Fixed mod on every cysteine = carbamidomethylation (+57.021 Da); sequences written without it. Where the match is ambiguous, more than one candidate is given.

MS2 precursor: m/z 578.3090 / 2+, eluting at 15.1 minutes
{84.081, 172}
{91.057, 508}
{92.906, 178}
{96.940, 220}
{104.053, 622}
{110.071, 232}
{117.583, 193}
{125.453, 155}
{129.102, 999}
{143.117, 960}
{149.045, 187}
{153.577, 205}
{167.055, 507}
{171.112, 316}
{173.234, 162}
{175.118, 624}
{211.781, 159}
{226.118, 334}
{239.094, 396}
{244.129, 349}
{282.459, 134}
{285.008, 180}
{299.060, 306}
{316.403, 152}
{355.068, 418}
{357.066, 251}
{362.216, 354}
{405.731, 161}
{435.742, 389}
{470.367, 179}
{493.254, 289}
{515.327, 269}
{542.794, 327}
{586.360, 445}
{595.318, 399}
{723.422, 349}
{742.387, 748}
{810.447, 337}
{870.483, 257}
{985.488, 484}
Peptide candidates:
- AVDKFEYKR (99%)
Modifications: none; Molecular formula: C53H82N14O15; Calculated mass: 1154.6084 Da; Mass error: -4.3 ppm; Backbone bonds with an ion: 6 of 8; Source protein: RNA polymerase sigma factor SigA (rpoD, A0A0K2G9K6); Organism: Nitrospira moscoviensis; Residues whose order the peaks leave open: E6-K8
Ion assignments:
{84.081, 172} immonium K-NH3
{91.057, 508} ?
{92.906, 178} ?
{96.940, 220} ?
{104.053, 622} ?
{110.071, 232} ?
{117.583, 193} ?
{125.453, 155} ?
{129.102, 999} ?
{143.117, 960} a2
{149.045, 187} ?
{153.577, 205} ?
{167.055, 507} ?
{171.112, 316} b2
{173.234, 162} ?
{175.118, 624} y1
{211.781, 159} ?
{226.118, 334} ?
{239.094, 396} ?
{244.129, 349} ?
{282.459, 134} ?
{285.008, 180} ?
{299.060, 306} ?
{316.403, 152} ?
{355.068, 418} ?
{357.066, 251} ?
{362.216, 354} ?
{405.731, 161} ?
{435.742, 389} y6++
{470.367, 179} ?
{493.254, 289} y7++
{515.327, 269} ?
{542.794, 327} y8++
{586.360, 445} ?
{595.318, 399} y4
{723.422, 349} ?
{742.387, 748} y5
{810.447, 337} ?
{870.483, 257} y6
{985.488, 484} ?

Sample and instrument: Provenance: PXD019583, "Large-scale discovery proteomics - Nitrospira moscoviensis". Organism(s): Nitrospira moscoviensis. Sample conditions: run type: fraction series; strain: M-1; genome: NZ_CP011801.1; material: cells; medium: NOB mineral salts medium with nitrite; setting: membrane bioreactor, steady state; extract: soluble protein fraction, high pH reversed-phase fractionated; fraction: high pH fraction 8. The peptides result from digestion with trypsin. Data acquired on Q Exactive.